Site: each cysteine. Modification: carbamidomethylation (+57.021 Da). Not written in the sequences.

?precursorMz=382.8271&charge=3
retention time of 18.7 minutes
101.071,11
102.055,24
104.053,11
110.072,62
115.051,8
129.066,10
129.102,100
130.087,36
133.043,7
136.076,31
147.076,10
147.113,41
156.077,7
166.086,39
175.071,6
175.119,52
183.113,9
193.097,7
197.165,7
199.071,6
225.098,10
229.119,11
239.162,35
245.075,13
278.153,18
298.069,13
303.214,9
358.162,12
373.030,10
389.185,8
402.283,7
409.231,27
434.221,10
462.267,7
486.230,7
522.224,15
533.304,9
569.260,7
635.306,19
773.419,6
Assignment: VM[+15.9949]DDTCPHR
Certainty: 0.90
Runners-up: none in contention
Molecular formula: C44H71N15O17S2
Error: +0.1 ppm
Share of listed intensity explained: 24%
Bond coverage: 3 of 8
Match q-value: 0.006
Annotation:
imm(M) 104.053
imm(H) 110.072
imm(C(cam)) 133.043
y1 175.119
b2-CH4SO 183.113
y3 409.231
y4 569.260

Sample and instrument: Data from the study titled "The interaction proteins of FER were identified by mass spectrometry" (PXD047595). Origin (species): Arabidopsis thaliana. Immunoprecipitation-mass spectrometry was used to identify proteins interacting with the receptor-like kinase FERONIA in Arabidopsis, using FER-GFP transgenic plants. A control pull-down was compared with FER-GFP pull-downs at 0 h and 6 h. Sample conditions: genotype: FER-GFP transgenic; treatment: FER-GFP pull-down. Protein digestion was performed with trypsin. The mass spectrometer used was Q Exactive Plus, with HCD as the fragmentation method.